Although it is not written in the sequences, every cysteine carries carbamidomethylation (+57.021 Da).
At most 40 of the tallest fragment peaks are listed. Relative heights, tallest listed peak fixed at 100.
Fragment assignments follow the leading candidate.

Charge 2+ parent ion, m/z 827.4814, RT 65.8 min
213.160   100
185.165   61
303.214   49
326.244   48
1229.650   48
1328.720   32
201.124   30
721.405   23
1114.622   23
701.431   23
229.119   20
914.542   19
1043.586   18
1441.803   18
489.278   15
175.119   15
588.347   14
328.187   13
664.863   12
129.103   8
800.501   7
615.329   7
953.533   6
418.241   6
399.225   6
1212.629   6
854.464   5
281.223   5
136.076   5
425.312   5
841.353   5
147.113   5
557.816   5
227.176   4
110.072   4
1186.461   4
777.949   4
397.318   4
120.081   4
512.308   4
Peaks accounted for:
m/z 175.119: y1 +R
m/z 303.214: y2 +K
m/z 418.241: y3 +D
m/z 489.278: y4 +A
m/z 588.347: y5 +V
m/z 701.431: y6 +L
m/z 800.501: y7 +V
m/z 914.542: y8 +N
m/z 1043.586: y9 +E
m/z 1114.622: y10 +A
m/z 557.816: y10(2+)
m/z 1229.650: y11 +D
m/z 615.329: y11(2+)
m/z 1328.720: y12 +V
m/z 664.863: y12(2+)
m/z 1441.803: y13 +I
m/z 721.405: y13(2+)
m/z 777.949: y14(2+) +I
m/z 213.160: b2 +VI
m/z 326.244: b3 +I
m/z 425.312: b4 +V
m/z 854.464: b8
m/z 953.533: b9 +V
m/z 1212.629: y11-17
m/z 185.165: a2
m/z 397.318: a4
m/z 227.176: internal-II
m/z 328.187: internal-IVD
m/z 399.225: internal-IVDA
Likeliest peptide: VIIVDAENVLVADKR (prob. 99%)
Elemental formula: C73H128N20O23; Calculated mass: 1652.9461 Da; Matched intensity: 86%; Order not fixed by the main ion series: none

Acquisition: organism=Homo sapiens. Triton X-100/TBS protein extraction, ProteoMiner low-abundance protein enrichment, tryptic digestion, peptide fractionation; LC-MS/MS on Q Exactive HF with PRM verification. Sample details: material: bladder tissue; method: LC-MS/MS, Q Exactive HF. The proteins had been digested by trypsin. The data were collected using HCD fragmentation.